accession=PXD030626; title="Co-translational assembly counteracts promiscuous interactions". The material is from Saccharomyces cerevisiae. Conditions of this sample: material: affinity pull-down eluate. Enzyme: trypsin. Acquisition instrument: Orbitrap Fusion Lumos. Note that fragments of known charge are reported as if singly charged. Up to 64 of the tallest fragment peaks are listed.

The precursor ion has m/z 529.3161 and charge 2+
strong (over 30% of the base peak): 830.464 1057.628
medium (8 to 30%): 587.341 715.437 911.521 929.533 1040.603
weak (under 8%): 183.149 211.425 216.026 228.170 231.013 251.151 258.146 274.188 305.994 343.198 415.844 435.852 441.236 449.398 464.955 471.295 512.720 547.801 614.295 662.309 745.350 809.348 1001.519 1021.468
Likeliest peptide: KVDKPTLEK (secure, 99%)
Modified residues: none
Precursor mass error: -0.2 ppm
Bond coverage: 5 of 8
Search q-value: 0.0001
Source protein: eIF-2-alpha kinase activator GCN1 (GCN1, P33892)
Species: Saccharomyces cerevisiae
Observed mass: 1056.618 Da
Annotation:
y5	587.341
y6 +K	715.437
y7 +D	830.464
y8 +V	929.533
b2 +KV	228.170
b3 +D	343.198
b4 +K	471.295
b8	911.521
y2-H2O	258.146
precursor	1057.628
internal PTLE	441.236